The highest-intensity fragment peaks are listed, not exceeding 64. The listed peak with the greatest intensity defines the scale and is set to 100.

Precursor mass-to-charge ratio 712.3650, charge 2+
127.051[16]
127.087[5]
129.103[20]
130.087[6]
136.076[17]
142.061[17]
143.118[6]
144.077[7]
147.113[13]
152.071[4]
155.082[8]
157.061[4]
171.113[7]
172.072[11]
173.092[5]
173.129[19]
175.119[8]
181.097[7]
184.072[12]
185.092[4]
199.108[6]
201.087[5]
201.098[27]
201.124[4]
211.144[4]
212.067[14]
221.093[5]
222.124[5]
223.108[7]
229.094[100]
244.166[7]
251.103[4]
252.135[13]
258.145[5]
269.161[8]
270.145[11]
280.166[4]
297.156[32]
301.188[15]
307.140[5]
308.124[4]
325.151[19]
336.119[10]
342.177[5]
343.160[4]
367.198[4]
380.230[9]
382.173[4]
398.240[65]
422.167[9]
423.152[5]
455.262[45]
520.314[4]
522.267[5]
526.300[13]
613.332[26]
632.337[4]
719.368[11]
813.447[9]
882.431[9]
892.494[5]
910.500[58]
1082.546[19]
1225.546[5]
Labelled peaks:
147.113	y1
301.188	y3
398.240	y4
455.262	y5
526.300	y6
613.332	y7
813.447	y9
910.500	y10
1082.546	y12
172.072	b1
229.094	b2
342.177	b3
129.103	y1-H2O
130.087	y1-NH3
380.230	y4-H2O
892.494	y10-H2O
212.067	b2-NH3
325.151	b3-NH3
382.173	b4-NH3
144.077	a1
201.098	a2
127.087	int. GP-CO
143.118	int. GI-CO
155.082	int. GP
171.113	int. GI
173.129	int. TV-CO
181.097	int. PT-H2O
199.108	int. PT
201.124	int. TV
252.135	int. GPP
258.145	int. VSA
343.160	int. GIGD
Candidate sequences:
- [+57.0215]-NGIGDPTVSAGPPGK 0.70
Precursor neutral mass: 1422.715 Da

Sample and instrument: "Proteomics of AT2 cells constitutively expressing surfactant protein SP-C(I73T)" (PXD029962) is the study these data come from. The sample was obtained from Mus musculus. Experimental condition: strain: C57BL/6J; material: isolated lung alveolar type 2 cells; genotype: Sftpc I73T knock-in (I73T/CreERT). Digest: trypsin. Tandem mass spectra were obtained on Q Exactive HF by means of HCD fragmentation.